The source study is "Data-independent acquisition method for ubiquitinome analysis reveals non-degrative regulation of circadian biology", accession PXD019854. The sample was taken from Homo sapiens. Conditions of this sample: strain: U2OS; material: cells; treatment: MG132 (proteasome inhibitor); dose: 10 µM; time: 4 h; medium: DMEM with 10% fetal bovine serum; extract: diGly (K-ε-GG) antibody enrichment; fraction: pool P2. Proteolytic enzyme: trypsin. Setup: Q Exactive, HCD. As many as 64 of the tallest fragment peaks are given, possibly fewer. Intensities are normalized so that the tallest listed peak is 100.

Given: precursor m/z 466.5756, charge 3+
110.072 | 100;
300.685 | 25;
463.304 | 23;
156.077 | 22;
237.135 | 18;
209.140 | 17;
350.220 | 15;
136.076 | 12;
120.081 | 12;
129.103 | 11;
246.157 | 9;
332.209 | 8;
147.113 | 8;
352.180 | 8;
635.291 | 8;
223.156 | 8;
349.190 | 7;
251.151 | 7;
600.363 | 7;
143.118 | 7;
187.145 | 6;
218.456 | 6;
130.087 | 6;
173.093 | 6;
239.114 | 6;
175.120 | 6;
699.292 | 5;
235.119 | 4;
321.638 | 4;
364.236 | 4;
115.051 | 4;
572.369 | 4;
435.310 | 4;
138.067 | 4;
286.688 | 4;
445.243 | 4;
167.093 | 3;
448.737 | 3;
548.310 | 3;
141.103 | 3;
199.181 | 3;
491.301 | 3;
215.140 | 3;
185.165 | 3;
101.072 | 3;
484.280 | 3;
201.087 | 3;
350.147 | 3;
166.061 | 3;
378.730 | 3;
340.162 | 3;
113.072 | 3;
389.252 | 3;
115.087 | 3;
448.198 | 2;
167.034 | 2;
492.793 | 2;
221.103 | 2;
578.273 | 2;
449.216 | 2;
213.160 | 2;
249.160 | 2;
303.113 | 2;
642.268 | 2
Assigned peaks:
mz,ion
156.077,y(1)
303.113,y(2)
642.268,y(5)
321.638,y(5)^2+
699.292,y(6)
350.147,y(6)^2+
237.135,b(2)
350.220,b(3)
463.304,b(4)
600.363,b(5)
300.685,b(5)^2+
378.730,b(7)^2+
484.280,b(9)^2+
548.310,b(10)^2+
138.067,y(1)-H2O
239.114,y(2)-CH4SO
578.273,y(5)-CH4SO
635.291,y(6)-CH4SO
332.209,b(3)-H2O
209.140,a(2)
435.310,a(4)
572.369,a(5)
445.243,p-CH4SO^3+
185.165,internal VI-CO
213.160,internal VI
223.156,internal IH-CO
251.151,internal IH
340.162,internal PNQ
364.236,internal IIH
101.072,Imm-Q
110.072,Imm-H
What it could be: {"HVIIHVGPNQM(ox)H": "confident, 99%"}
Error: +1.1 ppm
Backbone bonds with an ion: 9 of 11
Protein match: Glucoside xylosyltransferase 2 (GXYLT2, A0PJZ3)
Location: 432-443
Neutral mass: 1396.705 Da